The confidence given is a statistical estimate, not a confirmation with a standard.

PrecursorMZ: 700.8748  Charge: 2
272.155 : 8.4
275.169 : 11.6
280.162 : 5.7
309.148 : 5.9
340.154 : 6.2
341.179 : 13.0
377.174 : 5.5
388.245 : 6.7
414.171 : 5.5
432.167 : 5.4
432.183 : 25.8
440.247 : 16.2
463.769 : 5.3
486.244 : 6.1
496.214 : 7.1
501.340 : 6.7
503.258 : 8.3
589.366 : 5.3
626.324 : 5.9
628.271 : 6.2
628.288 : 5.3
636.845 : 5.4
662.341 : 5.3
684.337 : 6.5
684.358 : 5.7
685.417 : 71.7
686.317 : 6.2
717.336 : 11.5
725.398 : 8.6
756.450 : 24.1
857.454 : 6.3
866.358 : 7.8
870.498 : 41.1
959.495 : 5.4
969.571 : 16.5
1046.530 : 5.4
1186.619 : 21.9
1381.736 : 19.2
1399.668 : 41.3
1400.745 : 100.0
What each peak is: 275.169 y2 +QK, 501.340 y4 +LI, 685.417 y6 +PS, 756.450 y7 +A, 870.498 y8 +N, 969.571 y9 +V, 1186.619 y11 +GC(+57.02), 272.155 b3 +TLG, 432.183 b4 +C(+57.02), 414.171 b4-H2O, 628.271 b6-NH3, 1400.745 prec
Proposed sequence: TLGC(+57.02)VNAPSLIQK
Match probability: 99%
PTMs: carbamidomethylation on C4 | Molecular formula: C60H105N17O19S | Calculated mass: 1399.7493 Da | Precursor mass error: -10.2 ppm | Explained intensity: 58% | Bonds covered: 8 of 12 | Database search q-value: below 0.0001 | Residues whose order the peaks leave open: T1-L2, P8-S9, Q12-K13

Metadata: Cleavage enzyme: trypsin.